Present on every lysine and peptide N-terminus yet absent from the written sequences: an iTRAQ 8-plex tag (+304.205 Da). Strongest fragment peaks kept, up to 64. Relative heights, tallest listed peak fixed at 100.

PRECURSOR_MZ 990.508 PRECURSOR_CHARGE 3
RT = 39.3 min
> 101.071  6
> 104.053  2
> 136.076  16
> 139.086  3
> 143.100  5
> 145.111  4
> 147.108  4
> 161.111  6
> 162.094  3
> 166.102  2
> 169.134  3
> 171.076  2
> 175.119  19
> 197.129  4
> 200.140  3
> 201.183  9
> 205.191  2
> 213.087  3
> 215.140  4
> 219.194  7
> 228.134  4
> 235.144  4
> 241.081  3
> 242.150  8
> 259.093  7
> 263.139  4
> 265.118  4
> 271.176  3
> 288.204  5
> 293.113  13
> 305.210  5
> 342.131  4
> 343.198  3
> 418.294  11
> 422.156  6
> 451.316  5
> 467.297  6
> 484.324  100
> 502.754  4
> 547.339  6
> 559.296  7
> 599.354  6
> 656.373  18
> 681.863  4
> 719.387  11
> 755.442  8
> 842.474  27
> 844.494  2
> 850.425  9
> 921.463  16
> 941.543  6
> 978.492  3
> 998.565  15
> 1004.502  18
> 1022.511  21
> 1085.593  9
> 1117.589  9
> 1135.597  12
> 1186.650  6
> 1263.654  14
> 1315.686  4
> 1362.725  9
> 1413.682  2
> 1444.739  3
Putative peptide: LEGDMATIQVYEETSGVSVGDPVLR [very high, 99%]
Molecular formula: C121[13C]7H209N32[15N]O45S; Calculated mass: 2968.5006 Da; Backbone bonds with an ion: 22 of 24; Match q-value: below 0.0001; Residues whose order the peaks leave open: G3-D4, P22-V23
Annotation:
175.119	y1
288.204	y2
484.324	y4
599.354	y5
656.373	y6
755.442	y7
842.474	y8
941.543	y9
998.565	y10
1085.593	y11
1186.650	y12
1315.686	y13
1444.739	y14
418.294	b1
547.339	b2
719.387	b4
850.425	b5
921.463	b6
1022.511	b7
1135.597	b8
1263.654	b9
1362.725	b10
271.176	y2-NH3
467.297	y4-NH3
1004.502	b7-H2O
1117.589	b8-H2O
169.134	internal PV-CO
197.129	internal PV
200.140	internal QV-CO
213.087	internal DP
215.140	internal TI
228.134	internal QV
235.144	internal VY-CO
241.081	internal EE-H2O
242.150	internal IQ
259.093	internal EE
263.139	internal VY
265.118	internal YE-CO
293.113	internal YE
343.198	internal TIQ
422.156	internal YEE
101.071	immonium Q
104.053	immonium M
136.076	immonium Y

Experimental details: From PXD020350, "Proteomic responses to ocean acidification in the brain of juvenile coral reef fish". The sample under study is from Acanthochromis polyacanthus. The study examines how elevated CO2 (short-term, long-term developmental and inter-generational exposure) affects the brain proteome of 5-week-old juvenile spiny damselfish whose parents were either behaviourally sensitive or tolerant to elevated CO2. Pools of three brains per treatment and parental phenotype were labelled with iTRAQ 8-plex, giving two experiments (two family lines) each mixing four CO2 treatments for two parental phenotypes. Experimental condition: material: whole brain; time: juvenile, 5 weeks old; extract: protein, tryptic peptides, SCX fractionated; mixed channels: control and elevated CO2 (short-term, long-term, inter-generational) for sensitive and tolerant parental phenotypes. The digest was prepared with trypsin. Mass spectrometer used: Q Exactive HF.